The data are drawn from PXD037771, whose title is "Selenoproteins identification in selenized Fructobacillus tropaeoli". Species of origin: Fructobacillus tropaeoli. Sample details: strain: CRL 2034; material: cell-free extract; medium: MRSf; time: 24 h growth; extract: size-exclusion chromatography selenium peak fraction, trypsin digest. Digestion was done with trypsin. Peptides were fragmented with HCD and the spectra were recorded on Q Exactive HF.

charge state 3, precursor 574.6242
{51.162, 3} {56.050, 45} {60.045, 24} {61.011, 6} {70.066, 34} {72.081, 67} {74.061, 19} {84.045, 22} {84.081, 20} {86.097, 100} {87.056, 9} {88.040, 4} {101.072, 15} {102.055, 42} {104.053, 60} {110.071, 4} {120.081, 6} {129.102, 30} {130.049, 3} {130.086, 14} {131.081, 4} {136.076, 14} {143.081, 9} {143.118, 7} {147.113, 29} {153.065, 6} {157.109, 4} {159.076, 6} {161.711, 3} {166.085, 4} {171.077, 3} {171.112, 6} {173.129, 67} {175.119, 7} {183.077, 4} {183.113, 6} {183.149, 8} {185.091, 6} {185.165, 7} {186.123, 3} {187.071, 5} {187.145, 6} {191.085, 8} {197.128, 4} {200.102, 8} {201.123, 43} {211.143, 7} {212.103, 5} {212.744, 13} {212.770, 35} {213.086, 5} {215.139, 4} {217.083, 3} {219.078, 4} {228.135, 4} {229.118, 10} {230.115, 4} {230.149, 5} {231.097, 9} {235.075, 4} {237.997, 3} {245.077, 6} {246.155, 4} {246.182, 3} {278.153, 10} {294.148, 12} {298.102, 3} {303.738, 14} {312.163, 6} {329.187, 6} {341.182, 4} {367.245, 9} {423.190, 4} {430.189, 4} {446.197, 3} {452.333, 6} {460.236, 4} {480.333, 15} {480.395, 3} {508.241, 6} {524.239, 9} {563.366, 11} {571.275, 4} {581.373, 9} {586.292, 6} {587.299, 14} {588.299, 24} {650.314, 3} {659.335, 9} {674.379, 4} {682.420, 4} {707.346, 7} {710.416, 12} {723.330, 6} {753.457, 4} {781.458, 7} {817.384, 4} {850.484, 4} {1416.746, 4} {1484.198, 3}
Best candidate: RPIITEASMAQTEM[Oxidation]K
Assignment confidence: 0.95
Mods: oxidation on M14; Monoisotopic mass: 1720.8488 Da; Precursor error: +1.1 ppm; Explained intensity: 48%; Backbone bonds with an ion: 10 of 14; Protein: Large ribosomal subunit protein uL23 (rplW, A0A3F3HBM4); Taxon: Fructobacillus tropaeoli; Order not fixed by the main ion series: R1-I3, S8-M9, A10-Q11
Fragment ions: 60.045 (S immonium), 70.066 (P immonium), 74.061 (y1++), 84.045 (E-H2O immonium), 84.081 (K-NH3 immonium), 86.097 (L/I immonium), 101.072 (Q immonium), 102.055 (E immonium), 104.053 (M immonium), 129.102 (y1-H2O+), 130.086 (y1-NH3+), 147.113 (y1+), 175.119 (b3-H2O++), 212.103 (y3++), 230.149 (y2-CH4SO+), 294.148 (y2+), 367.245 (b3+), 423.190 (y3+), 452.333 (a4+), 480.333 (b4+), 524.239 (y4+), 563.366 (b5-H2O+), 581.373 (b5+), 588.299 (y5-CH4SO+), 659.335 (y6-CH4SO+), 682.420 (a6+), 710.416 (b6+), 723.330 (y6+), 753.457 (a7+), 781.458 (b7+), 850.484 (b8-H2O+)